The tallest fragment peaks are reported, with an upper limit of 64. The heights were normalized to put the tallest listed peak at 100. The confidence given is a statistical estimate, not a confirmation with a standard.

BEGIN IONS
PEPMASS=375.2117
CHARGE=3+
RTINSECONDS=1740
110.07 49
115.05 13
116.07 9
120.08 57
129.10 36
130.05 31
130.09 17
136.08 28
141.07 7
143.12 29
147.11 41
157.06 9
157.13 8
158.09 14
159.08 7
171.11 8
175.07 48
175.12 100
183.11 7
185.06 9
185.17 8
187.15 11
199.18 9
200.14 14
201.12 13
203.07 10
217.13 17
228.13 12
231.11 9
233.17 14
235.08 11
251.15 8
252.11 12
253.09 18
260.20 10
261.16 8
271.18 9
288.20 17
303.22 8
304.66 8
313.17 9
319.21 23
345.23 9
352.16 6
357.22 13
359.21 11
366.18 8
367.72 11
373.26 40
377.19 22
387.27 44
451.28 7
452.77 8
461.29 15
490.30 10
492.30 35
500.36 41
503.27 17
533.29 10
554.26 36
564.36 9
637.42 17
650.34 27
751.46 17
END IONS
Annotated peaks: 175.12: y(1); 288.20: y(2); 387.27: y(3); 500.36: y(4); 637.42: y(5); 319.21: y(5)^2; 751.46: y(6); 461.29: y(8)^2; 203.07: b(2); 158.09: y(1)-NH3; 271.18: y(2)-NH3; 367.72: y(6)-NH3^2; 452.77: y(8)-NH3^2; 185.06: b(2)-H2O; 175.07: a(2); 110.07: imm H
Leading candidate: DSGLNHIVIR
Estimated confidence: 0.99
Lower-ranked matches: nothing close
Modifications: none; Elemental formula: C48H82N16O15; Error: -1.1 ppm; Intensity explained: 36%

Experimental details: Proteins were digested with trypsin. Fragmentation used: HCD.